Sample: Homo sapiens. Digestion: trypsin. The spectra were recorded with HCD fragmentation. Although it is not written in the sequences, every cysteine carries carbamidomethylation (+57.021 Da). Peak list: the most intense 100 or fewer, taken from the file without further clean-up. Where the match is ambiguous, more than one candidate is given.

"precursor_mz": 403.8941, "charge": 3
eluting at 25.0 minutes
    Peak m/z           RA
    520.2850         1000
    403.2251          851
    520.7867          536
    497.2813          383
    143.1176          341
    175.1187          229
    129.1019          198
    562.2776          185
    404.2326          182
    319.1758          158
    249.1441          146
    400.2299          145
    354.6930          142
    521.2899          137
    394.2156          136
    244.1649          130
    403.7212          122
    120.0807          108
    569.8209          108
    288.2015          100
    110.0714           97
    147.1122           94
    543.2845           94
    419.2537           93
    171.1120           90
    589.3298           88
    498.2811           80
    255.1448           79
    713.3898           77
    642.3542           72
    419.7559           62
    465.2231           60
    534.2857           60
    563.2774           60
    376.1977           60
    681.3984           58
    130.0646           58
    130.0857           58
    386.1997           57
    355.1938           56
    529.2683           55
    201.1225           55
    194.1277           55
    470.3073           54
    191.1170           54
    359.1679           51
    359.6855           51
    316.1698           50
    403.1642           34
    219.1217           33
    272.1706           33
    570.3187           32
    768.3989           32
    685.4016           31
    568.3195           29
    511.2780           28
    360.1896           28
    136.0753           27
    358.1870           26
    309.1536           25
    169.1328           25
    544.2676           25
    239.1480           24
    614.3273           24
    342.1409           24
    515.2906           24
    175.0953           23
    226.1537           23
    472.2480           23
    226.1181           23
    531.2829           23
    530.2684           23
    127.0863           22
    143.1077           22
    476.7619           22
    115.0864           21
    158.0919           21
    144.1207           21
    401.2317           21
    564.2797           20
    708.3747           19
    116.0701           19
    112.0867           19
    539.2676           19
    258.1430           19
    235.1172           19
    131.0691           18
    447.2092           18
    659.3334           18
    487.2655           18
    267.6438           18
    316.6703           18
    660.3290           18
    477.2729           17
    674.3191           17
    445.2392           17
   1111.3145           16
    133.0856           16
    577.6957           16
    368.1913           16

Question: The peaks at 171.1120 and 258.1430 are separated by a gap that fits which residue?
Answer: gap=87.0310; residue=serine (S); residue mass=87.0320

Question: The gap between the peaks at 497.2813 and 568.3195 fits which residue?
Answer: Gap: 71.0382 | Match: alanine (A) | Residue mass: 71.0371

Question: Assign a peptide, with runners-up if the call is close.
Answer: AVSDRLAPGAPR
Chance of being right: 99%

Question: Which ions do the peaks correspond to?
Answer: 175.1187 is y1 +R, 272.1706 is y2 +P, 400.2299 is y4 +GA, 497.2813 is y5 +P, 249.1441 is y5++, 568.3195 is y6 +A, 681.3984 is y7 +L, 419.2537 is y8++ +R, 476.7619 is y9++ +D, 520.2850 is y10++ +S, 569.8209 is y11++ +V, 171.1120 is b2 +AV, 258.1430 is b3 +S, 529.2683 is b5 +DR, 642.3542 is b6 +L, 713.3898 is b7 +A, 158.0919 is y1-NH3, 255.1448 is y2-NH3, 511.2780 is y10-H2O++, 143.1176 is a2, 226.1181 is APG internal, 359.1679 is SDR internal, 472.2480 is SDRL internal, 112.0867 is R-NH3 immonium, 144.1207 is a2 isotope, 401.2317 is y4 isotope, 419.7559 is y8++ isotope, 498.2811 is y5 isotope, 520.7867 is y10++ isotope, 521.2899 is y10++ 2nd isotope, 530.2684 is b5 isotope, 570.3187 is y11++ isotope

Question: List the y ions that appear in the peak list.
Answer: y1, y2, y4, y5, y6, y7, y8, y9, y10 and y11.